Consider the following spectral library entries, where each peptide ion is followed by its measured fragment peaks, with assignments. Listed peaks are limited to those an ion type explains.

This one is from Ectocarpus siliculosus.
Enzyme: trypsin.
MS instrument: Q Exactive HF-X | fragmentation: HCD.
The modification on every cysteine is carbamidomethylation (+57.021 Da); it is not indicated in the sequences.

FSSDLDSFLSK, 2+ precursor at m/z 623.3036
[120.081,100] = imm(F)
[207.113,40] = a2
[86.097,32] = imm(L/I)
[1011.498,21] = y9
[235.107,19] = b2
[129.102,19] = y1-H2O
[1098.531,14] = y10
[696.353,11] = y6
[147.113,11] = y1
[234.146,11] = y2
[581.329,9] = y5
[217.097,8] = b2-H2O
[809.443,8] = y7
[347.228,7] = y3
[924.467,6] = y8
[130.086,4] = y1-NH3
[304.128,3] = b3-H2O
[494.296,3] = y4
[173.129,3] = int. LS-CO
[201.122,3] = int. LS
[203.065,2] = int. SD
[229.118,2] = int. DL
[290.099,2] = int. SSD
Chance of being right: 0.99